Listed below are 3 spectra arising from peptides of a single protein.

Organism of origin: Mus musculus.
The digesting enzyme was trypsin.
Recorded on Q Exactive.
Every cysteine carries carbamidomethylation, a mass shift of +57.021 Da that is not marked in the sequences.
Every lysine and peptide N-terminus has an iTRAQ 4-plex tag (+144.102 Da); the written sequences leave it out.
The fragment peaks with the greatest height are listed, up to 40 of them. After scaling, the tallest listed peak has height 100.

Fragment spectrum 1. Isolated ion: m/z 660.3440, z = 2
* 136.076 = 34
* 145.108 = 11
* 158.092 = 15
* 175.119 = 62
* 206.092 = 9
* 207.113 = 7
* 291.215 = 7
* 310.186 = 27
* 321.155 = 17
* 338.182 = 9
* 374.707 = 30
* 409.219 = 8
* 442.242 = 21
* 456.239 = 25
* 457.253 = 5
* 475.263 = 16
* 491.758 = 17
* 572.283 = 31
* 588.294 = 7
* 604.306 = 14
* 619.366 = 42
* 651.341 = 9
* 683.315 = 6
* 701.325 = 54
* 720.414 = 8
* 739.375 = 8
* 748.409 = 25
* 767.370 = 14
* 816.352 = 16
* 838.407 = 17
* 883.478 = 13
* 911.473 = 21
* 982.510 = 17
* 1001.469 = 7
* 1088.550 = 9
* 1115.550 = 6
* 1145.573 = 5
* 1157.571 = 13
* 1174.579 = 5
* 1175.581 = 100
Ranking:
1. SKDEYAYR | secure, 99%
Matched peaks: y1 (175.119) | y5 (701.325) | b3 (619.366) | Y immonium (136.076) | y4 (572.283) | b4(2+) (374.707) | b5(2+) (456.239) | b4 (748.409) | b5 (911.473) | b6 (982.510) | y2-NH3 (321.155) | b6(2+) (491.758) | y6 (816.352) | y1-NH3 (158.092) | a5 (883.478) | intact tag (145.108) | y2 (338.182) | precursor-H2O(2+) (651.341) | y7 (1088.550) | a4 (720.414) | y3 (409.219) | y5-H2O (683.315) | b7 (1145.573)

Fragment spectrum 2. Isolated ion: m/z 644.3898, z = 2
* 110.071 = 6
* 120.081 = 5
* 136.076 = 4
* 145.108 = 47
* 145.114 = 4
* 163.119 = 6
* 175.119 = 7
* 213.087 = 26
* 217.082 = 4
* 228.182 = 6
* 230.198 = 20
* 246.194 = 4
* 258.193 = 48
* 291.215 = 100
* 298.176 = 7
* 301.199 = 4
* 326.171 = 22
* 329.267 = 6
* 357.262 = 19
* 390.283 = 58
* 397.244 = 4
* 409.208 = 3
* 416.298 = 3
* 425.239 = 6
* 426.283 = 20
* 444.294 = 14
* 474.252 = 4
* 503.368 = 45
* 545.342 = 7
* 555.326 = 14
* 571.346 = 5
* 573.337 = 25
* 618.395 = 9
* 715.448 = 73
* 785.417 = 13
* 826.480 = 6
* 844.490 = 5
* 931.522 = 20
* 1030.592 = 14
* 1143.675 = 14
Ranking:
1. LVSEPDIVK | secure, 99%
Matched peaks: y1 (291.215) | y5 (715.448) | y2 (390.283) | b1 (258.193) | intact tag (145.108) | y3 (503.368) | int(PD) (213.087) | b4 (573.337) | int(PDI) (326.171) | a1 (230.198) | y7 (931.522) | b3-H2O (426.283) | b2 (357.262) | b3 (444.294) | b4-H2O (555.326) | y8 (1030.592) | b6 (785.417) | y4 (618.395) | a4 (545.342) | y6-H2O (826.480) | a2 (329.267) | int(PDIV) (425.239) | y6 (844.490) | int(SE) (217.082) | a3 (416.298)

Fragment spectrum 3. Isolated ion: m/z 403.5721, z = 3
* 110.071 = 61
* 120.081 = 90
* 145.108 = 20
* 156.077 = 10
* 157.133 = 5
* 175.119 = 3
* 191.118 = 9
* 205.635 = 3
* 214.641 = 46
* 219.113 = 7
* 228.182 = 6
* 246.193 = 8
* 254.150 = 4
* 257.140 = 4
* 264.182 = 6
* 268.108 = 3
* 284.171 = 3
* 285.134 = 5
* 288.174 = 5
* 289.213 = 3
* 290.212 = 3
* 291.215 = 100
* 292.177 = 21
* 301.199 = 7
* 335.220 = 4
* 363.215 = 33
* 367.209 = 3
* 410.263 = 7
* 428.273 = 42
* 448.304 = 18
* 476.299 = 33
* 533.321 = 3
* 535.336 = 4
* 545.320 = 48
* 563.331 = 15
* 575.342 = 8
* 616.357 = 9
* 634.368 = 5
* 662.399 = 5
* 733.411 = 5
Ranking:
1. FALSAFHK | secure, 99%
Matched peaks: y1 (291.215) | F immonium (120.081) | H immonium (110.071) | b4-H2O (545.320) | y2(2+) (214.641) | y2 (428.273) | b2 (363.215) | b3 (476.299) | b1 (292.177) | intact tag (145.108) | a3 (448.304) | b4 (563.331) | b5-H2O (616.357) | int(AF-CO) (191.118) | y3 (575.342) | int(AF) (219.113) | y2-H2O (410.263) | a1 (264.182) | int(FH) (285.134) | y3(2+) (288.174) | b5 (634.368) | y5 (733.411) | a2 (335.220) | a4 (535.336) | int(FH-CO) (257.140) | y5(2+) (367.209)

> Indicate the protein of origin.
Cystatin E2 (Cstdc2, Q9D264).

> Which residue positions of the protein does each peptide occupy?
LVSEPDIVK (34-42), FALSAFHK (43-50), SKDEYAYR (52-59).

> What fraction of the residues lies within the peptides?
They cover 19% of the protein, 25 of its 133 residues.